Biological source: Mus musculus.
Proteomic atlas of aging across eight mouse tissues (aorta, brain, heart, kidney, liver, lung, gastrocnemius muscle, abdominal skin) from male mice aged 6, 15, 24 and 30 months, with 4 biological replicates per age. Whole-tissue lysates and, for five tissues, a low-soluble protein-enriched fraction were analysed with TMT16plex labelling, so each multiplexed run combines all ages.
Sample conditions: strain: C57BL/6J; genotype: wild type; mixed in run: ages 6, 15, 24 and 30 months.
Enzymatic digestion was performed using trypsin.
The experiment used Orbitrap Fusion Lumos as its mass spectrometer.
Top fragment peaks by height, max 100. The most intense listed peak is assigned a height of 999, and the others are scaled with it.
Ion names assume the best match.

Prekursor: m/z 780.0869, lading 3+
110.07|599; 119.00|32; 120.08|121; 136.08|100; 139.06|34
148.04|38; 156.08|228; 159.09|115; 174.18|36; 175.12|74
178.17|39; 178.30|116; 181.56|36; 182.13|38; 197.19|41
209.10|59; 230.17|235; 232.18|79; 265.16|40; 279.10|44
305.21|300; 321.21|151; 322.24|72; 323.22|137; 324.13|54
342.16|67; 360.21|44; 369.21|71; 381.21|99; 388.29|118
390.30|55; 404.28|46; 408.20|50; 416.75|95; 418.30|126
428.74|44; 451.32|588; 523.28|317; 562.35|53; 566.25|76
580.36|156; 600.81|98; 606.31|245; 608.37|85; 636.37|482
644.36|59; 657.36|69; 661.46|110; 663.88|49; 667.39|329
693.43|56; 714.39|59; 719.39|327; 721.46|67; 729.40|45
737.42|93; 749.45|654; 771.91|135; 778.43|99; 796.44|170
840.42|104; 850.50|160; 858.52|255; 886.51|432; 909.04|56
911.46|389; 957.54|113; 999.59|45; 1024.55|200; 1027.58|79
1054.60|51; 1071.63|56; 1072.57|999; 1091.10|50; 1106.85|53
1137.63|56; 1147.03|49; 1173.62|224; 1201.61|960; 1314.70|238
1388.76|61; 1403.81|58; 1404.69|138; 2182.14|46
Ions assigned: y1 (451.32), y2 (580.36), y3 (667.39), y4 (796.44), y5 (911.46), y6 (1024.55), y7 (1137.63), b1 (523.28), b2 (636.37), b3 (749.45), b4 (886.51), b5 (957.54), b6 (1072.57), b7 (1201.61), b8 (1314.70), b9^2+ (714.39), b10^2+ (771.91), y2-H2O (562.35), y4-H2O (778.43), a2 (608.37), a3 (721.46), a4 (858.52), a7 (1173.62), int. HA (209.10), int. HAD (324.13), H immonium (110.07), W immonium (159.09), cleaved tag (305.21)
Leading candidate: (+304.21)-W(+31.99)IIHADELLDESEK(+304.21) 0.90
Modifications: a TMTpro tag on the N-terminus, dioxidation on W1 and a TMTpro tag on K14
Error: +1.7 ppm
Intensity explained: 63%
Precursor neutral mass: 2337.239 Da